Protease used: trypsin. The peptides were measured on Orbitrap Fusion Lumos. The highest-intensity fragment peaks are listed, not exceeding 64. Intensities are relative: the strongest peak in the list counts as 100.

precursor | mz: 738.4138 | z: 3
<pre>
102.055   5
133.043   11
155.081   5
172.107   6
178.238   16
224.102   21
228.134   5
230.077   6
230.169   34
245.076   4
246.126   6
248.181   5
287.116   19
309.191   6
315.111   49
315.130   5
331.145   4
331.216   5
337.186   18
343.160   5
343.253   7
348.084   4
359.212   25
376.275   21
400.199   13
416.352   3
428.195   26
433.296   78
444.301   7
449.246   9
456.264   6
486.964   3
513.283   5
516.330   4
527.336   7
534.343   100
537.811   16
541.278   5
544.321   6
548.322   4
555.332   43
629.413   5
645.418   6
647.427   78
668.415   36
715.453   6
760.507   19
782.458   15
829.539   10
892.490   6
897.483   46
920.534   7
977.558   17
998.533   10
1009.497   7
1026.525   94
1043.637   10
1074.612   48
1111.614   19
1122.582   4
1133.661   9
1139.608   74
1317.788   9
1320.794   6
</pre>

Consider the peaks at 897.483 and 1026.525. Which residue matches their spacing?
The two peaks differ by 129.042; this matches glutamate (E), residue mass 129.043.

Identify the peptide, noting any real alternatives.
1. [+229.1629]-EPVLNDELPGC[+57.0215]IITGK[+229.1629] (firm, 99%)

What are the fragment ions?
376.28 y1, 433.30 y2, 534.34 y3, 647.43 y4, 760.51 y5, 920.53 y6, 977.56 y7, 1074.61 y8, 537.81 y8^2+, 359.21 b1, 456.26 b2, 555.33 b3, 668.42 b4, 782.46 b5, 897.48 b6, 1026.53 b7, 1139.61 b8, 516.33 y3-H2O, 629.41 y4-H2O, 1009.50 b7-NH3, 1122.58 b8-NH3, 331.22 a1, 527.34 a3, 998.53 a7, 1111.61 a8, 155.08 int. PG, 228.13 int. LN, 230.08 int. ND, 245.08 int. DE, 315.11 int. PGC[+57.0215], 331.15 int. GC[+57.0215]I, 343.16 int. LND, 428.20 int. LPGC[+57.0215], 541.28 int. PGC[+57.0215]II, 102.06 immonium E, 133.04 immonium C(cam), 230.17 tag ion